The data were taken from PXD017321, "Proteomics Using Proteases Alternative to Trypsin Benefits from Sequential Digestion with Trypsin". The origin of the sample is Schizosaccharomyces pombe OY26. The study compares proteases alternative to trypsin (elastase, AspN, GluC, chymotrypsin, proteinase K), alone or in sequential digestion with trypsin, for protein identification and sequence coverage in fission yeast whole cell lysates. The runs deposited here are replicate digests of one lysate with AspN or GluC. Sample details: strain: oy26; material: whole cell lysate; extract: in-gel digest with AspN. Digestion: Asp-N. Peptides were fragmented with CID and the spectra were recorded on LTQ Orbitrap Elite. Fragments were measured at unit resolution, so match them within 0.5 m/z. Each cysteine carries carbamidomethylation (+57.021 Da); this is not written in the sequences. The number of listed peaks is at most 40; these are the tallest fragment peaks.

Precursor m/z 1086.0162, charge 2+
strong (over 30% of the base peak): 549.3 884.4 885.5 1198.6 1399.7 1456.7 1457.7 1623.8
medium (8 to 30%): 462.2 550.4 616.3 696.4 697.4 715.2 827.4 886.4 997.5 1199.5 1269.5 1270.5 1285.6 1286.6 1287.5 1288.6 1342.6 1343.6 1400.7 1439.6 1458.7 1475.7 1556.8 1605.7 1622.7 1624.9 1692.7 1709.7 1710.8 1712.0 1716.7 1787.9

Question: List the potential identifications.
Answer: DAVVACVGGGSNSIGMFSPFKA
P(correct): 0.99

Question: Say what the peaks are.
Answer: 462.2: y4, 549.3: y5, 550.4: y5 13C, 616.3: b6, 696.4: y6, 715.2: b7, 827.4: y7, 884.4: y8, 885.5: y8 13C, 886.4: b10, 997.5: y9, 1198.6: y11, 1199.5: y11 13C, 1269.5: b14-H2O, 1270.5: b14-NH3, 1285.6: y12, 1286.6: y12 13C, 1287.5: b14, 1288.6: b14 13C, 1342.6: y13, 1343.6: y13 13C, 1399.7: y14, 1400.7: y14 13C, 1439.6: y15-NH3, 1456.7: y15, 1457.7: y15 13C, 1475.7: b16, 1605.7: b17-NH3, 1622.7: b17, 1692.7: b18-NH3, 1709.7: b18, 1710.8: b18 13C

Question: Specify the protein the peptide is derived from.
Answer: Tryptophan synthase (trp2, O13831), residues 519 to 540.